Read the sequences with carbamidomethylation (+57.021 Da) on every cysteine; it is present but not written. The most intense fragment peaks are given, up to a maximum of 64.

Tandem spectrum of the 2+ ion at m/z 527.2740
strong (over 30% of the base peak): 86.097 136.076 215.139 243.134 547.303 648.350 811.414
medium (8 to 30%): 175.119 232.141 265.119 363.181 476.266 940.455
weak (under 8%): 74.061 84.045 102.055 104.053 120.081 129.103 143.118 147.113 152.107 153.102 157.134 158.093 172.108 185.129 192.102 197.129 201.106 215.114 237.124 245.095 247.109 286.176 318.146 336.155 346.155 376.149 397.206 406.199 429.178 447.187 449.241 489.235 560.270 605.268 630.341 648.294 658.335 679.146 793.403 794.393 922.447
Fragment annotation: 74.061 imm T | 84.045 imm E-H2O | 86.097 imm L/I | 102.055 imm E | 104.053 imm M | 136.076 imm Y | 157.134 int(AL-CO) | 158.093 y1-NH3 | 175.119 y1 | 185.129 int(AL) | 215.114 y2-NH3 | 215.139 a2 | 232.141 y2 | 237.124 int(YT-CO) | 243.134 b2 | 247.109 int(YT-H2O) | 265.119 int(YT) | 286.176 int(TAL) | 318.146 int(YTA-H2O) | 336.155 int(YTA) | 346.155 y3-NH3 | 363.181 y3 | 397.206 y7-H2O++ | 406.199 b3 | 449.241 int(YTAL) | 476.266 y4 | 489.235 b4-H2O | 547.303 y5 | 560.270 b5-H2O | 630.341 y6-H2O | 648.350 y6 | 793.403 y7-H2O | 794.393 y7-NH3 | 811.414 y7 | 922.447 y8-H2O | 940.455 y8
Candidates, best first:
1. LEYTALMGR [very high, 99%]
Mods: none
Chemical formula: C46H76N12O14S
Monoisotopic mass: 1052.5325 Da
Intensity explained: 95%
Bonds covered: 8 of 8
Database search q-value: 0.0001
Source protein: Sll1380 protein (sll1380, P74162)
Position in protein: 185-193
Protein's organism: Synechocystis sp.
Order not shown by the fragments: none

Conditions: The sample derives from Synechocystis sp. PCC 6803 substr. GT-I. Recorded for this sample: strain: PCC 6803 substrain GT-I; material: cells; medium: BG-11; setting: turbidostat photobioreactor, artificial day-night light regime, 7% CO2. Enzymatic digestion was performed using trypsin. Precursors were fragmented using HCD; instrument: Q Exactive HF.